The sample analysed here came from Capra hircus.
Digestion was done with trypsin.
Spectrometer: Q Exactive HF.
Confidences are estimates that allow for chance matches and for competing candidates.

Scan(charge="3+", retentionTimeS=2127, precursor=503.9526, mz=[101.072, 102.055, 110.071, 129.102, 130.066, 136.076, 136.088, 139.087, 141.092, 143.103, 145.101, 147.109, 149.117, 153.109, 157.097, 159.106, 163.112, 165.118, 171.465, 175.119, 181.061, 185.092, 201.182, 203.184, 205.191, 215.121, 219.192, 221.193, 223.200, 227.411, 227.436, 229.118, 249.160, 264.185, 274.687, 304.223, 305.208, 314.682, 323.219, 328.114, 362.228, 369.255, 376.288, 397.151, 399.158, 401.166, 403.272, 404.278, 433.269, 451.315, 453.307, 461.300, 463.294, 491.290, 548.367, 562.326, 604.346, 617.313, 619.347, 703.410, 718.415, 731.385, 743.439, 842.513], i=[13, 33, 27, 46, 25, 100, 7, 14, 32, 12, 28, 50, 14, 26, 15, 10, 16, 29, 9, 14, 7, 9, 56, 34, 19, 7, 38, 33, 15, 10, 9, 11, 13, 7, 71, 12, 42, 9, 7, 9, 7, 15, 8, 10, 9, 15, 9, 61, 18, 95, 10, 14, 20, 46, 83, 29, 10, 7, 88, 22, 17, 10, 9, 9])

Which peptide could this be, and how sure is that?
[iTRAQ8plex]-WAGVEDPK[iTRAQ8plex], near certain, 98%

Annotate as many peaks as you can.
451.315: y1
619.347: b3
548.367: y2
274.687: y2^2
491.290: b1
305.208: intact tag
102.055: imm. E
562.326: b2
463.294: a1
718.415: b4
401.166: int(GVED)

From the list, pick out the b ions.
b1, b2, b3 and b4.

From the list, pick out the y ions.
y1 and y2.